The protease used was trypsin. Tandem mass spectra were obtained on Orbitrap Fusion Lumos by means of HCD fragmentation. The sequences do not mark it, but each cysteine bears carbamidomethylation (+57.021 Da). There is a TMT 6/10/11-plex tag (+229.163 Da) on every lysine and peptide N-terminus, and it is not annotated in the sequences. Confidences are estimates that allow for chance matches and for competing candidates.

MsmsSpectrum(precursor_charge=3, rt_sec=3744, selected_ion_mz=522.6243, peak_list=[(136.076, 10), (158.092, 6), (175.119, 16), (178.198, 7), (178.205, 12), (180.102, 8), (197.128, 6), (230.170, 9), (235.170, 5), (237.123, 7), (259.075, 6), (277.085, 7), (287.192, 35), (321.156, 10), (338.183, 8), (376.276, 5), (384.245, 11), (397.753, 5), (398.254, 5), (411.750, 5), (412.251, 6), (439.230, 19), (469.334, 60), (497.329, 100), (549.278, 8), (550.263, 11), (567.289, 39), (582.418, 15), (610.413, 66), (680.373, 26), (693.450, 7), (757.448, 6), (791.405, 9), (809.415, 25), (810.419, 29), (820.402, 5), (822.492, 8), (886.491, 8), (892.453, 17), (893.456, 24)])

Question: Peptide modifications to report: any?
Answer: Yes, the peptide bears oxidation on M5.

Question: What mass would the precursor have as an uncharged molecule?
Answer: The expression (m/z − 1.00728) × 3 evaluates to 1564.851 Da.

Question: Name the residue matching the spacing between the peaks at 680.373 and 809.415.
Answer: The spacing of 129.042 matches glutamate (E), whose residue mass is 129.043.

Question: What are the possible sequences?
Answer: GPILM[Oxidation]ELQTYR [confident]

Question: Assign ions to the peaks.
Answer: {"y1+": 175.119, "y2+": 338.183, "y3+": 439.230, "y4+": 567.289, "y5+": 680.373, "y6+": 809.415, "b1+": 287.192, "b2+": 384.245, "b3+": 497.329, "b4+": 610.413, "b5+": 757.448, "b6+": 886.491, "y1-NH3+": 158.092, "y2-NH3+": 321.156, "y4-H2O+": 549.278, "y4-NH3+": 550.263, "y6-H2O+": 791.405, "y7-CH4SO+": 892.453, "b5-CH4SO+": 693.450, "b6-CH4SO+": 822.492, "a3+": 469.334, "a4+": 582.418, "M[Oxidation]E-H2O internal": 259.075, "M[Oxidation]E internal": 277.085, "immonium Y": 136.076, "tag ion": 230.170}

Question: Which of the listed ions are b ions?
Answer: b1, b2, b3, b4, b5 and b6.

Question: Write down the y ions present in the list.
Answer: y1, y2, y3, y4, y5 and y6.

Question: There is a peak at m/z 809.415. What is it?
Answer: The annotation at m/z 809.415 is y6+, which stands for the last 6 residues (ELQTYR), charge 1+.

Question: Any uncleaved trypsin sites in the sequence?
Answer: None.